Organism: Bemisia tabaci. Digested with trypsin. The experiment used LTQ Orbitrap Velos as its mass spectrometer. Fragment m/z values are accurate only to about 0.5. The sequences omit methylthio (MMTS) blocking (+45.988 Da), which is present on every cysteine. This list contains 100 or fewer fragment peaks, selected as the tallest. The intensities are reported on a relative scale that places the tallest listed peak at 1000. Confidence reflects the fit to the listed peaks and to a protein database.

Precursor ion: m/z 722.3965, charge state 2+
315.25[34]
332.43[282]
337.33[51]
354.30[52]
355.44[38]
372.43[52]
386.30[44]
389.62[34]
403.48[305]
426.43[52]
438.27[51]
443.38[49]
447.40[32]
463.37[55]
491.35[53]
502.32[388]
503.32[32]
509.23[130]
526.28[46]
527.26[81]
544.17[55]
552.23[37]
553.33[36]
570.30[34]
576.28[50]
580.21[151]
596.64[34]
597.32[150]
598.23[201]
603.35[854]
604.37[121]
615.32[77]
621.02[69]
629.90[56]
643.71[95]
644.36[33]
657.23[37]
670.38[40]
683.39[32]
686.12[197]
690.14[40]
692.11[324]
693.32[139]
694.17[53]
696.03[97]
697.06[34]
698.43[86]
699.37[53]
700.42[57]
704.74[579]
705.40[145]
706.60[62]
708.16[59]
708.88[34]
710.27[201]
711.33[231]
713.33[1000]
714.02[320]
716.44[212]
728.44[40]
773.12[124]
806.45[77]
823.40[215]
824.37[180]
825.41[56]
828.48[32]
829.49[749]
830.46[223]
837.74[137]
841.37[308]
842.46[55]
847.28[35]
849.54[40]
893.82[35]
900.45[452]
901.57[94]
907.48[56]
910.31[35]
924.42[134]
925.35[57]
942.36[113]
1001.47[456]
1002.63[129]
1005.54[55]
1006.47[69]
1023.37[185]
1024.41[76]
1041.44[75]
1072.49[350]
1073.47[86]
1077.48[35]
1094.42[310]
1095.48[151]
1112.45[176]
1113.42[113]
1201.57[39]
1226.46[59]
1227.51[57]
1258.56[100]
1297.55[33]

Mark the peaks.
prec-H2O^2	713.33
y(6)	603.35
y(8)	829.49
y(10)	1001.47
y(9)	900.45
y(5)	502.32
y(11)	1072.49
b(9)	841.37
y(4)	403.48
b(8)-NH3	711.33
y(8) isotope	830.46
b(9)-H2O	823.40
y(7)	716.44
b(8)-H2O	710.27
b(7)-NH3	598.23
b(12)	1112.45
b(7)-H2O	597.32
b(10)-H2O	924.42
y(10) isotope	1002.63
y(6) isotope	604.37
b(12) isotope	1113.42
b(10)	942.36
y(13)	1258.56
y(9) isotope	901.57
y(11) isotope	1073.47
y(7)-H2O	698.43
b(6)-NH3	527.26
b(7)	615.32
b(11)	1041.44
b(6)	544.17
b(9) isotope	842.46
b(6)-H2O	526.28
b(8)	728.44
y(12)	1201.57
b(14)	1297.55
y(5) isotope	503.32

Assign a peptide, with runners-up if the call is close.
ANGEATALLTVANAK 0.99

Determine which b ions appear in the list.
b6, b7, b8, b9, b10, b11, b12 and b14.

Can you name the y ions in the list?
y4, y5, y6, y7, y8, y9, y10, y11, y12 and y13.

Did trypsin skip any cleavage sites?
None were missed.

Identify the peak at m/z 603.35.
The peak at m/z 603.35 is assigned to y(6), which represents the last 6 residues (TVANAK), charge 1+.